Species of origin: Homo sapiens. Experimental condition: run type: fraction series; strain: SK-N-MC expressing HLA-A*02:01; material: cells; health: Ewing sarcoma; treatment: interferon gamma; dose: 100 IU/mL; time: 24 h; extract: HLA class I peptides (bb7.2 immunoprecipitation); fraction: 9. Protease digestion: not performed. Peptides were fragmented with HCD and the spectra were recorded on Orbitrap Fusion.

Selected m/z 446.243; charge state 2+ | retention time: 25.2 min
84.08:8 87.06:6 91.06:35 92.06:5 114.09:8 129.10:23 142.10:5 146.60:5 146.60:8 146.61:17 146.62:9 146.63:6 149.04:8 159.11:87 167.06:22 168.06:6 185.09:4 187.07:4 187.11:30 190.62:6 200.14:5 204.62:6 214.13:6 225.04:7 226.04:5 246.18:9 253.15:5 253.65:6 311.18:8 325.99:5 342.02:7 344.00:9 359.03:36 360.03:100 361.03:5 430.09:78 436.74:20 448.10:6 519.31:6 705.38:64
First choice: SVGETTAKV (highly likely)
PTMs: none | Formula: C37H66N10O15 | Calculated mass: 890.4709 Da | Matched intensity: 29% | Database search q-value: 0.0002 | Measured neutral mass: 890.471 Da | Residues whose order the peaks leave open: S1-V2, G3-E4, T5-A7, K8-V9
Marked peaks: immonium K-NH3 = 84.08, a2 = 159.11, b2 = 187.11, y2 = 246.18, y5 = 519.31, y7 = 705.38